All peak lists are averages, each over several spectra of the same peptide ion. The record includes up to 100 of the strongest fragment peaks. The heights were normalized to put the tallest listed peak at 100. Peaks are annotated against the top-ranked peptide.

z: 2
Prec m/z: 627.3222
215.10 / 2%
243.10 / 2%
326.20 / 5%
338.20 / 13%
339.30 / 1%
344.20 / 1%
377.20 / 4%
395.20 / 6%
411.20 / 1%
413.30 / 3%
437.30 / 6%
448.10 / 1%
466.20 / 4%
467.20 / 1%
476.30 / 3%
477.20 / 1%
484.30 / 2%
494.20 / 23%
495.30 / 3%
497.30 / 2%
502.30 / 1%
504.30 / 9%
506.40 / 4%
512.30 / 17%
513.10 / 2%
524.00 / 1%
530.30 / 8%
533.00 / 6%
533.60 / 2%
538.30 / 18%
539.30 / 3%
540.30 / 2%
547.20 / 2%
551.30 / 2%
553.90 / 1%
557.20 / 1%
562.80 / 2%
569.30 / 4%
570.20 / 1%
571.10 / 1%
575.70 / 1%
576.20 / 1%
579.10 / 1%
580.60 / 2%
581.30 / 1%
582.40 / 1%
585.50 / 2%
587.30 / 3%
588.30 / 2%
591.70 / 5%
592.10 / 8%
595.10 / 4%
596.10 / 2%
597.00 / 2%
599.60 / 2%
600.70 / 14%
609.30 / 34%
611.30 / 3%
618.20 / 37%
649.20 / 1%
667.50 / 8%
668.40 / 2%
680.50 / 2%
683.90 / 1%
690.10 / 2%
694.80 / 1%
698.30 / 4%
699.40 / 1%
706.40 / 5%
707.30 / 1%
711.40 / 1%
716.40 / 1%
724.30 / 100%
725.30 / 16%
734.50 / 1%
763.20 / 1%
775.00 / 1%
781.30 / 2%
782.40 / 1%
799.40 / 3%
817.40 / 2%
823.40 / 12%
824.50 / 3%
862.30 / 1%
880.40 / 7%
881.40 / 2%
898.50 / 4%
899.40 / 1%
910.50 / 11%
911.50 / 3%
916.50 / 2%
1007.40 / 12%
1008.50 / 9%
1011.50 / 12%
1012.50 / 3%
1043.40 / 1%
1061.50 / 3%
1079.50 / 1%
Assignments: y2 = 338.20, y3 = 437.30, y4 = 538.30, y5 = 667.50, y6 = 724.30, y7 = 823.40, y8 = 910.50, y9 = 1011.50, y9^2 = 506.40, b2 = 243.10, b5 = 530.30, b6 = 587.30, b9 = 916.50, y6-H2O = 706.40, b3-H2O = 326.20, b4-H2O = 413.30, b5-H2O = 512.30, b6-H2O = 569.30, b7-H2O = 698.30, b8-H2O = 799.40, b9-H2O = 898.50, b10-H2O = 1061.50, parent-H2O^2 = 618.20, y4 13C = 539.30, b6-H2O 13C = 570.20, y5 13C = 668.40, b7-H2O 13C = 699.40, y6-H2O 13C = 707.30, y6 13C = 725.30, y7 13C = 824.50, b9-H2O 13C = 899.40, y8 13C = 911.50, y9 13C = 1012.50
Shortlist: {"ELTSVGETVYR": 0.99}
Modified residues: none; Elemental formula: C54H88N14O20; Intensity explained: 58%; Species: Schizosaccharomyces pombe

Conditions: Sample organism: Schizosaccharomyces pombe. Fragmentation: CID. Fragments were measured at unit resolution, so match them within 0.5 m/z.